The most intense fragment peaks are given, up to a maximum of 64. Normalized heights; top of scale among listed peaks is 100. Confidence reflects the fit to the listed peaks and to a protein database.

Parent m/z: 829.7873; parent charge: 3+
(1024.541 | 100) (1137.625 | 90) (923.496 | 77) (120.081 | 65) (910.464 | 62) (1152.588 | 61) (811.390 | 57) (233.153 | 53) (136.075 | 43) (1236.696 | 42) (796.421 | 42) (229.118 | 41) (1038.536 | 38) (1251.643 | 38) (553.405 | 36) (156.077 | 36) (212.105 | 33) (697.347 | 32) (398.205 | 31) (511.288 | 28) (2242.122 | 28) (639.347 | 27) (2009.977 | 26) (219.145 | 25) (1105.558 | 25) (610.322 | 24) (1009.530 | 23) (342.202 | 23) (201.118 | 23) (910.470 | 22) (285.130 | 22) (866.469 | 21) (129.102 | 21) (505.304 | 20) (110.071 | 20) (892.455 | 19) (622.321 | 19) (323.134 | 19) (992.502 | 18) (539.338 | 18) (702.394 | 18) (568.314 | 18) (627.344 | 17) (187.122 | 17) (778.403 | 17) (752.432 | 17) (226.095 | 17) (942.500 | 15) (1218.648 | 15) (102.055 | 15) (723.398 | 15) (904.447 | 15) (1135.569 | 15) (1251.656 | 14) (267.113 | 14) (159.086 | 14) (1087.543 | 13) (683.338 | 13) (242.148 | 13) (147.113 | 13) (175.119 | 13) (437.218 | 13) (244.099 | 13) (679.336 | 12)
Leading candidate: IDIPNGSVLENVVITGNLQILEH
Certainty: near certain, 99%
Modified residues: none; Theoretical neutral mass: 2486.3381 Da; Backbone bonds with an ion: 17 of 22; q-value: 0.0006
Fragment assignments: [(156.077, "y1"), (398.205, "y3"), (511.288, "y4"), (639.347, "y5"), (752.432, "y6"), (866.469, "y7"), (923.496, "y8"), (1024.541, "y9"), (1137.625, "y10"), (1236.696, "y11"), (229.118, "b2"), (342.202, "b3"), (610.322, "b6"), (697.347, "b7"), (796.421, "b8"), (1038.536, "b10"), (1152.588, "b11"), (1251.656, "b12"), (622.321, "y5-17"), (679.336, "b7-18"), (778.403, "b8-18"), (1135.569, "b11-17"), (242.148, "LQ internal"), (102.055, "imm. E"), (110.071, "imm. H")]

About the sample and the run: Peptides were produced with trypsin as the protease.